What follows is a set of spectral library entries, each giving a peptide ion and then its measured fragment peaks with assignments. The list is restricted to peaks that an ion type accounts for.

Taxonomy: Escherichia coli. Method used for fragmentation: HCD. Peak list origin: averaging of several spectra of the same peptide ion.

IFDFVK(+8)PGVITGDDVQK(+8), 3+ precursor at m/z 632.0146
101.071=4 [imm Q]
120.081=100 [imm F]
137.116=70 [y1-H2O]
155.127=6 [y1]
233.164=26 [a2]
254.149=19 [int(PGV)]
261.159=5 [b2]
265.174=9 [y2-H2O]
266.158=14 [y2-NH3]
274.102=3 [int(TGD)]
283.185=7 [y2]
288.082=5 [int(GDD)]
362.170=2 [int(DFV)]
367.233=6 [int(PGVI)]
376.185=6 [b3]
382.253=5 [y3]
389.129=9 [int(TGDD)]
410.170=10 [int(FDF)]
497.280=6 [y4]
612.305=2 [y5]
669.327=8 [y6]
770.375=12 [y7]
883.458=5 [y8]
1039.548=3 [y10]
1119.583=2 [y11-NH3]
1136.601=13 [y11]
Match probability: 99%

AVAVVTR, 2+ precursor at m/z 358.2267
143.118=100 [a2]
157.109=3 [y1-H2O]
158.093=15 [y1-NH3]
171.113=41 [b2]
175.119=63 [y1]
201.123=7 [int(VT)]
242.150=7 [b3]
259.139=16 [y2-NH3]
276.166=6 [y2]
375.237=19 [y3]
474.303=19 [y4]
528.317=2 [y5-NH3]
545.341=81 [y5]
Match probability: 99%

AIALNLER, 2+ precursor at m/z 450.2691
157.134=94 [a2]
158.092=3 [y1-NH3]
175.119=21 [y1]
256.165=10 [b3]
287.135=4 [y2-NH3]
299.171=11 [int(ALN)]
304.163=2 [y2]
400.217=2 [y3-NH3]
417.247=6 [y3]
531.289=27 [y4]
627.343=3 [y5-NH3]
644.373=27 [y5]
698.385=5 [y6-NH3]
715.410=100 [y6]
Match probability: 99%